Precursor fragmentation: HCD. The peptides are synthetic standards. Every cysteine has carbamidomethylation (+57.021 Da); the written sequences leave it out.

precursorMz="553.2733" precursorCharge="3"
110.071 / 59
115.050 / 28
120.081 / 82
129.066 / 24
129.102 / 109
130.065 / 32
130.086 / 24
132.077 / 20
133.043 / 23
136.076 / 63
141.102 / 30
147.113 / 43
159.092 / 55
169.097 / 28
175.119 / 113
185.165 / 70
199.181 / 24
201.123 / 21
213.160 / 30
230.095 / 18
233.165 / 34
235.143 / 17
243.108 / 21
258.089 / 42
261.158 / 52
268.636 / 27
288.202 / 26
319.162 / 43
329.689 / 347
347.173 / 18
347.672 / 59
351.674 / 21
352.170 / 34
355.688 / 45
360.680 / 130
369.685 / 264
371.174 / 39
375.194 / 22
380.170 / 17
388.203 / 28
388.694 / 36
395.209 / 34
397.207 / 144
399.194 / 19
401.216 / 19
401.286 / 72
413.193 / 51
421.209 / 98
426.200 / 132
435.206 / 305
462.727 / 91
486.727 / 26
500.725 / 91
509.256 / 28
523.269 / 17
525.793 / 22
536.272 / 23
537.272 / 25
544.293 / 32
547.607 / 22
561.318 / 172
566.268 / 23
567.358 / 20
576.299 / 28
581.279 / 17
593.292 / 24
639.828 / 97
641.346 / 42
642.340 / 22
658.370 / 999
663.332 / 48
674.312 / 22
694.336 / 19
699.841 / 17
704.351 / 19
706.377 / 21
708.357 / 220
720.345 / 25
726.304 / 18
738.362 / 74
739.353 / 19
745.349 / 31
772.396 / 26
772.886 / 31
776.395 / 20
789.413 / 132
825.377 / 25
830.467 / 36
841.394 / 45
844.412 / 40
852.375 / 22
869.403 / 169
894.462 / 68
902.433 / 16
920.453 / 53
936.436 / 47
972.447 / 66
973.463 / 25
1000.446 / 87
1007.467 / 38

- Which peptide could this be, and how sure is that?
  GGQHRTTMMPCLLR
ID confidence: firm
Also possible: none close

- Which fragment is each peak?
  110.071 Imm-H; 115.050 b2; 133.043 Imm-C(cam); 175.119 y1; 230.095 internal PC-28; 243.108 b3; 258.089 internal PC; 268.636 b5^2; 288.202 y2; 319.162 b6^2; 329.689 y5^2; 352.170 a4; 360.680 b7-18^2; 369.685 b7^2; 371.174 internal PCL; 380.170 b4; 395.209 y6^2; 401.286 y3; 426.200 b8-18^2; 435.206 b8^2; 500.725 b9^2; 536.272 b5; 544.293 y4-17; 561.318 y4; 639.828 y10^2; 641.346 y5-17; 658.370 y5; 699.841 y11-17^2; 708.357 y11^2; 738.362 b7; 789.413 y6; 852.375 b8-17; 869.403 b8; 920.453 y7; 972.447 a9; 1000.446 b9

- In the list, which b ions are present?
  b2, b3, b4, b5, b6, b7, b8 and b9.

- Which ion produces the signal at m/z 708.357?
  It is y11^2 at m/z 708.357: the last 11 residues (HRTTMMPCLLR), charge 2+.